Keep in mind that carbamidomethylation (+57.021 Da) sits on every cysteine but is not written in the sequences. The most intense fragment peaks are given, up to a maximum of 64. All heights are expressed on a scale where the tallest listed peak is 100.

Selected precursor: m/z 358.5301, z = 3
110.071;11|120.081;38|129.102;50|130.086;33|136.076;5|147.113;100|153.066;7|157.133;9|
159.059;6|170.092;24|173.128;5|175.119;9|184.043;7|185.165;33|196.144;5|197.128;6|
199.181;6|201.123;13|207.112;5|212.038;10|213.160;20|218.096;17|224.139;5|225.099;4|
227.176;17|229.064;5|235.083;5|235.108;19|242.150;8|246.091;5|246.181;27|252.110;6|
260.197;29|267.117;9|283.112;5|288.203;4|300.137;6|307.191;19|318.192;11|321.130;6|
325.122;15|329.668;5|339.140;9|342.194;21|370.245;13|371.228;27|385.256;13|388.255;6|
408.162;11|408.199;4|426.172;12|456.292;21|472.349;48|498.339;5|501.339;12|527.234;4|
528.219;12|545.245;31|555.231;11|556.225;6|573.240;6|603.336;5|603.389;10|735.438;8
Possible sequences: {"SNHSFLQLK": 0.99}
PTMs: none
Formula: C48H76N14O14
Theoretical neutral mass: 1072.5665 Da
Matched intensity: 45%
Backbone bonds with an ion: 6 of 8
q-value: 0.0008
Precursor neutral mass: 1072.568 Da
Termini: one end was not made by the enzyme
Labelled peaks: 110.071 (imm H), 120.081 (imm F), 129.102 (y1-H2O), 130.086 (y1-NH3), 147.113 (y1), 260.197 (y2), 321.130 (b3-H2O), 339.140 (b3), 370.245 (y3-H2O), 371.228 (y3-NH3), 388.255 (y3), 408.162 (b4-H2O), 426.172 (b4), 501.339 (y4), 545.245 (a5), 555.231 (b5-H2O), 573.240 (b5), 735.438 (y6)

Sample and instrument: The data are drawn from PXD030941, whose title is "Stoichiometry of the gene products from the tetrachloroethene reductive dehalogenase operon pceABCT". The peptides come from proteins digested with trypsin. Measured on Orbitrap Exploris 480.